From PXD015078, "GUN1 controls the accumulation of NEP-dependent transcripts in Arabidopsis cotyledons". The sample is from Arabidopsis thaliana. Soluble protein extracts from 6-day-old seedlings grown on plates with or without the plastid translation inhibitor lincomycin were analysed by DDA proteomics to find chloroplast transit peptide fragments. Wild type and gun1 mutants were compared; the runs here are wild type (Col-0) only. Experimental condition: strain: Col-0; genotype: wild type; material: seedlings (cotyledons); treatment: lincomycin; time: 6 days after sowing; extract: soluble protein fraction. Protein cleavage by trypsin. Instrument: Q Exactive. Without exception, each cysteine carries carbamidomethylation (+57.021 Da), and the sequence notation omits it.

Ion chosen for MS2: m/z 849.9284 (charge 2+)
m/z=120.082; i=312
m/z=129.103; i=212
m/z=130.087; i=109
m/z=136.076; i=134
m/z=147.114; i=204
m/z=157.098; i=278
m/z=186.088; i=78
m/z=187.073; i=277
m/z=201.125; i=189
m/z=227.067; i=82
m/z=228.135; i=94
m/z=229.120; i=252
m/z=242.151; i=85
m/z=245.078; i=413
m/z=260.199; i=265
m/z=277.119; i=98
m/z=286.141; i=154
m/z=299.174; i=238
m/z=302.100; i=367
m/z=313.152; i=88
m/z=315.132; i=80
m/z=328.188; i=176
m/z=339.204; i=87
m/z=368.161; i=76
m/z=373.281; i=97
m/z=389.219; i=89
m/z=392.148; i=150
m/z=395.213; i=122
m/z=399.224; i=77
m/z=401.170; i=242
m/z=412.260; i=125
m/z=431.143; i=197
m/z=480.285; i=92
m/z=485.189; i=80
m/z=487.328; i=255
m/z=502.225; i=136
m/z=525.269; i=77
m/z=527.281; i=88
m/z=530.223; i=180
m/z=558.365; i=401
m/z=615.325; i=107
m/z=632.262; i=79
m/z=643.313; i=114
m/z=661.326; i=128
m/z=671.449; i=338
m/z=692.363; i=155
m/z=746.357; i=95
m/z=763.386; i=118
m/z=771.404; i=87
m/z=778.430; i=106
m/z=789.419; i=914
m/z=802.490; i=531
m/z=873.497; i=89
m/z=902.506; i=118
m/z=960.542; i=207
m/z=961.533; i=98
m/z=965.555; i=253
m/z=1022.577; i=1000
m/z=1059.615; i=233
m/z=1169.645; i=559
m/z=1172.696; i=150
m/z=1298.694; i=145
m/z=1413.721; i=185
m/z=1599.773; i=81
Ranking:
1. VGEDEFGYMLANILK (confidence 0.98)
Precursor error: +5.2 ppm; Order taken from the database: none
Matched peaks: F immonium 120.082, a2 129.103, y1-NH3 130.087, Y immonium 136.076, y1 147.114, b2 157.098, AN internal 186.088, GE internal 187.073, ED-H2O internal 227.067, NI internal 228.135, ED internal 245.078, y2 260.199, EF internal 277.119, b3 286.141, LAN internal 299.174, GED internal 302.100, FGY internal 368.161, y3 373.281, DEF internal 392.148, b4 401.170, LANI internal 412.260, GEDE internal 431.143, y4 487.328, y5 558.365, y6 671.449, y7 802.490, y8 965.555, y9 1022.577, y10 1169.645, y11 1298.694, y12 1413.721, y14 1599.773